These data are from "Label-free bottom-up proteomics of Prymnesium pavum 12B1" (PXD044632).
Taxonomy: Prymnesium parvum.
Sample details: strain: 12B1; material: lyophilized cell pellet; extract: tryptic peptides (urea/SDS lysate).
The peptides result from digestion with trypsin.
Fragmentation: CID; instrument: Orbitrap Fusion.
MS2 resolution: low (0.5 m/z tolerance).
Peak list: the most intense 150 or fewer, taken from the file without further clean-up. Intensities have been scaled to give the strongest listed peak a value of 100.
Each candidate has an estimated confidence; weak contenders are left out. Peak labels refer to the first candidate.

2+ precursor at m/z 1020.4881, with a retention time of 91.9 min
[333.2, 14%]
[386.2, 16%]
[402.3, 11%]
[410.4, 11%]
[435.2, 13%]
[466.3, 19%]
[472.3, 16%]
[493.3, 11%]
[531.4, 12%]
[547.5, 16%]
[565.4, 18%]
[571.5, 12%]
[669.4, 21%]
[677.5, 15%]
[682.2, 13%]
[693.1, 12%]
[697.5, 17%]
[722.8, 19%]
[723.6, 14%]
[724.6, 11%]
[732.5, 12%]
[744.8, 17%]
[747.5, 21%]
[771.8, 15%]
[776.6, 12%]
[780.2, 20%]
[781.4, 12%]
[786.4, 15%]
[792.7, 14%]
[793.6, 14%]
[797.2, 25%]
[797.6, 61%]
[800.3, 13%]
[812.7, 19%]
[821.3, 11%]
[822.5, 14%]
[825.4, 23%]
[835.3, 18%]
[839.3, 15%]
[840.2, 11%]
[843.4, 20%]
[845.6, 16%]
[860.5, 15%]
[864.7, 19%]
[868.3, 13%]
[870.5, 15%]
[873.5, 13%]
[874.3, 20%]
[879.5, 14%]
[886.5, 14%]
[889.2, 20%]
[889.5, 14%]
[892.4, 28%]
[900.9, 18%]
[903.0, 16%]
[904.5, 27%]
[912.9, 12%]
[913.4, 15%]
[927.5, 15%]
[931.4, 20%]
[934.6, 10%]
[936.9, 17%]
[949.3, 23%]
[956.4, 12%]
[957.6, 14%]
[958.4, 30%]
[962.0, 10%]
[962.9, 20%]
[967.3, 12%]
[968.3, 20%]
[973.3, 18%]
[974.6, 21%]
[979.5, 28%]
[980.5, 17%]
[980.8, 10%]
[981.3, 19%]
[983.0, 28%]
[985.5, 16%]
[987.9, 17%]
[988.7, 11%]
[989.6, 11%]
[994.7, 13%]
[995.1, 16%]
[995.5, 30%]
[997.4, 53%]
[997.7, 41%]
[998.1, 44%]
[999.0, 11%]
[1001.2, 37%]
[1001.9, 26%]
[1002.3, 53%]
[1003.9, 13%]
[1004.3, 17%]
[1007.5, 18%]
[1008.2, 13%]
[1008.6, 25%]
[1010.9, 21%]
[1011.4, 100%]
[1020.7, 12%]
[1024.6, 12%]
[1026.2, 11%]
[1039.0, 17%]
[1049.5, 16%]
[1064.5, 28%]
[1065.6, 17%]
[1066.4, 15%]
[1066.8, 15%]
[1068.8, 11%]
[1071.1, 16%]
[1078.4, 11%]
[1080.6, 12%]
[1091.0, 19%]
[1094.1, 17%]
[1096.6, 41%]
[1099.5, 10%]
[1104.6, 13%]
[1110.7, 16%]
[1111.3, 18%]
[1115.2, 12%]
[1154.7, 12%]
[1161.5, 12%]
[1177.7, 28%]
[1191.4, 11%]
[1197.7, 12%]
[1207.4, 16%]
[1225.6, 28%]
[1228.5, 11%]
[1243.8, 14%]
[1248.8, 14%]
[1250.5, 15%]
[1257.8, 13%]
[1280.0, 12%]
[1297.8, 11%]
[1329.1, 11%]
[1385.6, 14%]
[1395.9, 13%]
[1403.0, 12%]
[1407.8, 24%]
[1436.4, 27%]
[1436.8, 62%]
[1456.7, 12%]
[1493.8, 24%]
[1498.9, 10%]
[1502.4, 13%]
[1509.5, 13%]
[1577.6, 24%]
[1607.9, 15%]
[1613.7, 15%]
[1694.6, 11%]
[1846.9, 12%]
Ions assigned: 669.4 = y5, 797.6 = y6, 997.4 = y8, 1096.6 = y9, 1436.8 = y12, 1493.8 = y13, 1607.9 = y14, 1694.6 = y15, 1225.6 = y10 or b12-18, 1011.4 = precursor-18^2+
Best hit: MTLSNGPNEVTVQMDYIK (prob. 99%)
PTMs: none | Molecular formula: C87H142N22O30S2 | Calculated mass: 2038.9704 Da | Intensity explained: 15% | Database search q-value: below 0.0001 | From protein: Uncharacterized protein (AB1Y20_011608, A0AB34IHX1) | Organism: Prymnesium parvum | Order not fixed by the main ion series: M1-L3, P7-E9, T11-V12, M14-K18